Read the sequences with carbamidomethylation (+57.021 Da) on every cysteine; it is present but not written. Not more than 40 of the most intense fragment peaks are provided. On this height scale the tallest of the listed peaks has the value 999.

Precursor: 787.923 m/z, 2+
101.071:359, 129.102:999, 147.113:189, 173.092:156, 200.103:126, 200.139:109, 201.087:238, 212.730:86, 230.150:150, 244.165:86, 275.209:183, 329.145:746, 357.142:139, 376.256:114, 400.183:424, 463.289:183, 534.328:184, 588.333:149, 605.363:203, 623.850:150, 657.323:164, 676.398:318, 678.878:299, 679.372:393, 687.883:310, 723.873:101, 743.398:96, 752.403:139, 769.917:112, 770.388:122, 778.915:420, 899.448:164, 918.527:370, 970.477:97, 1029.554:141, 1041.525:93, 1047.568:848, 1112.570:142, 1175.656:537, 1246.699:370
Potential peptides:
1. AEQAKEEIAAASTKK [0.99]
Molecular formula: C66H115N19O25; Monoisotopic mass: 1573.8312 Da; Explained intensity: 94%; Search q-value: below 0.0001; From protein: Triadin (Trdn, E9Q9K5); Taxon: Mus musculus; Neutral mass: 1573.831 Da; Stretches of unproven order: E7-I8
Peak identities:
101.071 Q immonium
129.102 y1-H2O
147.113 y1
173.092 a2
200.103 QA internal
200.139 AK internal
201.087 b2
230.150 TK internal
275.209 y2
329.145 b3
376.256 y3
400.183 b4
463.289 y4
534.328 y5
588.333 y11++
605.363 y6
623.850 y12++
657.323 b6
676.398 y7
678.878 y13-H2O++
679.372 y13-NH3++
687.883 y13++
743.398 y14-H2O++
752.403 y14++
778.915 p-H2O++
899.448 b8
918.527 y9
970.477 b9
1029.554 y10-H2O
1041.525 b10
1047.568 y10
1112.570 b11
1175.656 y11
1246.699 y12

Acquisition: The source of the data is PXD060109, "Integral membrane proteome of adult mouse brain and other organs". The sample is from Mus musculus. Sample details: genotype: wild type; material: skeletal muscle; extract: integral membrane fraction (carbonate-extracted); time: adult. The sample was digested using trypsin.